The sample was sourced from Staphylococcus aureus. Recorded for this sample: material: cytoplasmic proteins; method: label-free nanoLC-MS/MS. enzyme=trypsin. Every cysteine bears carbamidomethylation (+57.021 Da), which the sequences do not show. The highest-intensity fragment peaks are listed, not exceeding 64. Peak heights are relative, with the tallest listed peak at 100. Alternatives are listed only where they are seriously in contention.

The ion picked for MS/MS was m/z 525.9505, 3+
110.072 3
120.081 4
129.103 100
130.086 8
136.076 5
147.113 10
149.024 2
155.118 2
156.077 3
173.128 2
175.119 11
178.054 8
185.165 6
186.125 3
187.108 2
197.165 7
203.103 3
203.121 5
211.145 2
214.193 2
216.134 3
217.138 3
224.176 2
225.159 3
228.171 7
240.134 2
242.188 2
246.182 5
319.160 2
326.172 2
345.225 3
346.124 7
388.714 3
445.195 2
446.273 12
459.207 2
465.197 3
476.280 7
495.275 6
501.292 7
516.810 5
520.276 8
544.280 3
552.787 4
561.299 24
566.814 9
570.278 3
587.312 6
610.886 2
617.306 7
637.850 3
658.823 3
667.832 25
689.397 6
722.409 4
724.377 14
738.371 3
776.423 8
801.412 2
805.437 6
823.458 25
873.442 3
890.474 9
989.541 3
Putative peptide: KLTEDVNSKDTAVR, 50% / KITEDVNSKDTAVR, 50%
Leucine and isoleucine cannot be told apart here.
Peak identities, taking the likeliest candidate: 175.119 -> y1+; 214.193 -> a2+; 224.176 -> b2-H2O+; 225.159 -> b2-NH3+; 242.188 -> b2+; 345.225 -> y3+; 346.124 -> internal TED; 388.714 -> y7++; 445.195 -> internal TEDV; 446.273 -> y4+; 459.207 -> internal LTED; 495.275 -> y9++; 520.276 -> precursor-NH3+++; 544.280 -> y5-NH3+; 552.787 -> y10++; 561.299 -> y5+; 570.278 -> b5-NH3+; 587.312 -> b5+; 617.306 -> y11++; 658.823 -> y12-H2O++; 667.832 -> y12++; 689.397 -> y6+; 724.377 -> y13++; 776.423 -> y7+; 873.442 -> y8-NH3+; 890.474 -> y8+; 989.541 -> y9+